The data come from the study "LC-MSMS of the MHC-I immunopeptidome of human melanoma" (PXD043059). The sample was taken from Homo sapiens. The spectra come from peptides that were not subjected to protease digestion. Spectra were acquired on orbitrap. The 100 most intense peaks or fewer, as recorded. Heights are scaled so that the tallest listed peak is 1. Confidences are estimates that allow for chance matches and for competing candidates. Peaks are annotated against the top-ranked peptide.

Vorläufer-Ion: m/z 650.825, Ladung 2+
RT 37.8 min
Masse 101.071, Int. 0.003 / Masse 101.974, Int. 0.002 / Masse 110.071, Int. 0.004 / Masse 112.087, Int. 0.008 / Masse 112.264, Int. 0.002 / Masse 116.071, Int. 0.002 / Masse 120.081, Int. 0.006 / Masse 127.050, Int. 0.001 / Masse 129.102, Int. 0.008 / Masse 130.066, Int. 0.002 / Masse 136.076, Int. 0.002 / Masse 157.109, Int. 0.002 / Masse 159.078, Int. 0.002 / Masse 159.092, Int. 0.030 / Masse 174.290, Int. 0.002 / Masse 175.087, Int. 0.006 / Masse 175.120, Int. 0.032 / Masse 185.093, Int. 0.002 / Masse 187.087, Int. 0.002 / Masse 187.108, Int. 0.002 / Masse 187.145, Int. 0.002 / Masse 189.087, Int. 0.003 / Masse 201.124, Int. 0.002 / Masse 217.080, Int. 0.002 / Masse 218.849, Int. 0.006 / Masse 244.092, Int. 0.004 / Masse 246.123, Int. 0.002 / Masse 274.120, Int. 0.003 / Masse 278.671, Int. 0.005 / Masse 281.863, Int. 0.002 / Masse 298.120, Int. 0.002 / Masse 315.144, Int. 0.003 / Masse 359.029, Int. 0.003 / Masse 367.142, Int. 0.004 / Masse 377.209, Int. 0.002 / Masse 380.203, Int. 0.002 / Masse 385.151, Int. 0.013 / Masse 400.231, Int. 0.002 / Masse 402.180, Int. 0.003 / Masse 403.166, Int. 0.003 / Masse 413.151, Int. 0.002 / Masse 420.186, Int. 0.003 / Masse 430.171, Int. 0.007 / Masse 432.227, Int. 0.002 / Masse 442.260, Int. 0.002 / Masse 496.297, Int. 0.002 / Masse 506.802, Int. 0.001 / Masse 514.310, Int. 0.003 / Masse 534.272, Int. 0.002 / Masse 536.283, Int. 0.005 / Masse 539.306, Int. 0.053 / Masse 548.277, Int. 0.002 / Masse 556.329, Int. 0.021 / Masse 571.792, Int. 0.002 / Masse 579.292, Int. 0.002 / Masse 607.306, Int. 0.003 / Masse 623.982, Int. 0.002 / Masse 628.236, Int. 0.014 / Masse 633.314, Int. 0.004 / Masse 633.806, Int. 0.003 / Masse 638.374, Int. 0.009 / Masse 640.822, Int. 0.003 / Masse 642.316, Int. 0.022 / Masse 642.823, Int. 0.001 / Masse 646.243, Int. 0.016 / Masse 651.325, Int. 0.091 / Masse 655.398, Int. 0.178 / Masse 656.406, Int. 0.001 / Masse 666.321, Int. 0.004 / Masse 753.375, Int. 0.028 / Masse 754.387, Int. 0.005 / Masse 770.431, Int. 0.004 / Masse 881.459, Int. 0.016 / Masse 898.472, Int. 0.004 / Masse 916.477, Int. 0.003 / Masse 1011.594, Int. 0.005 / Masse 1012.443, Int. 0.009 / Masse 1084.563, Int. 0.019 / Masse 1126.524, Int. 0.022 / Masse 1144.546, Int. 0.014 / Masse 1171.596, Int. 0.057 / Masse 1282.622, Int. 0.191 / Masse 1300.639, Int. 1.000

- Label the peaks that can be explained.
  175.120: y1, 556.329: y4, 655.398: y5, 770.431: y6, 1084.563: y8, 1171.596: y9, 217.080: b2, 646.243: b5, 1126.524: b9, 157.109: y1-H2O, 539.306: y4-NH3, 638.374: y5-NH3, 881.459: y7-NH3, 534.272: y8-NH3²⁺, 385.151: b3-H2O, 628.236: b5-H2O, 189.087: a2, 1300.639: p, 430.171: int WQD, 101.071: imm. Q, 112.087: imm. R-NH3, 159.092: imm. W, 656.406: y5+i

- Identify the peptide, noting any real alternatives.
  ESWQDVPQRR
Match confidence: 99%
Runners-up: none

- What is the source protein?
  Histone-lysine N-methyltransferase 2B (KMT2B, Q9UMN6), residues 334 to 343.

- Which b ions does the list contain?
  b2, b5 and b9.